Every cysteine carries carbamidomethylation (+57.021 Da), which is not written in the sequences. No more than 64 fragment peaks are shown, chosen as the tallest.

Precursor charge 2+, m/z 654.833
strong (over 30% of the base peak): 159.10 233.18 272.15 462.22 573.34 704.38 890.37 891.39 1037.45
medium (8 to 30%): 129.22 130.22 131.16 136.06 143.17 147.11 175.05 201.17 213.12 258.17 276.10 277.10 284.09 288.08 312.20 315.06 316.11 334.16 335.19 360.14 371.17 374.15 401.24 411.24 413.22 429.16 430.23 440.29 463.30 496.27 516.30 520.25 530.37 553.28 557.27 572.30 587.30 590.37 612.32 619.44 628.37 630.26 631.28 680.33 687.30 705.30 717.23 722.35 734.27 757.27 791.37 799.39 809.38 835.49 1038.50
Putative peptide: SALFWNQSVEK
Estimated confidence: secure, 99%
Other possibilities: none
Calculated monoisotopic mass: 1307.6510 Da | Explained intensity: 39% | Bonds covered: 7 of 10 | Protein match: NAD-dependent epimerase/dehydratase (Tery_2262, Q112T4) | Residues: 25-35 | Species: Trichodesmium erythraeum | Neutral mass: 1307.651 Da | Order not shown by the fragments: S1-L3, S8-V9
Ion assignments:
* 890.37 = y7
* 1037.45 = y8
* 704.38 = y6
* 272.15 = b3
* 462.22 = y4
* 891.39 = y7 iso1
* 1038.50 = y8 iso1
* 705.30 = y6 iso1
* 590.37 = y5
* 276.10 = y2
* 147.11 = y1
* 687.30 = y6-NH3
* 572.30 = y5-H2O
* 463.30 = y4 iso1
* 258.17 = y2-H2O
* 401.24 = b4-H2O
* 587.30 = b5-H2O

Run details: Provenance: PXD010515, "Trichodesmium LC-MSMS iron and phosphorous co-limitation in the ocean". This sample is of Trichodesmium erythraeum IMS101 origin. Experimental condition: strain: IMS101. Proteolysis: trypsin. Instrument for these spectra: Orbitrap Fusion. The fragment scans are low resolution (about ±0.5 m/z).